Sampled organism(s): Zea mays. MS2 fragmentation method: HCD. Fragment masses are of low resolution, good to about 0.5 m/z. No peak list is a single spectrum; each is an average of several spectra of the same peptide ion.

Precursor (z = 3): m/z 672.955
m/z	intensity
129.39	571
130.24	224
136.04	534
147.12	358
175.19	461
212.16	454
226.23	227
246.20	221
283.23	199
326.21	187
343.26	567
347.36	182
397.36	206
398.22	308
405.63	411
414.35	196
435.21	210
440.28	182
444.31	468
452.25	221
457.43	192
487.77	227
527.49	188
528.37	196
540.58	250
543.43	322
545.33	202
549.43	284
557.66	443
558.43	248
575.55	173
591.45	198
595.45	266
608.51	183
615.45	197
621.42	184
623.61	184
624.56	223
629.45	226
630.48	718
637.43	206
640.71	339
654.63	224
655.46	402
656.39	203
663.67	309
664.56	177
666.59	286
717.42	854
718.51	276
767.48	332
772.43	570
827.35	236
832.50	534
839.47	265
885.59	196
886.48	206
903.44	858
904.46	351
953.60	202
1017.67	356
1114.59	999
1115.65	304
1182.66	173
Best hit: GM[Oxidation]HDSNNMPNADSSVTPAR [0.80] / GMHDSNNM[Oxidation]PNADSSVTPAR [0.15]
Assigned peaks (top candidate): 175.19: y1 | 246.20: y2 | 343.26: y3 | 444.31: y4 | 543.43: y5 | 630.48: y6 | 717.42: y7 | 832.50: y8 | 1017.67: y10 | 1114.59: y11 | 623.61: y12²⁺ | 772.43: b7 | 452.25: b8²⁺ or y9²⁺ | 557.66: b10²⁺ or y11²⁺ | 886.48: b17²⁺ or y9-NH3 | 903.44: y9 or b8 | 718.51: y7 13C | 1115.65: y11 13C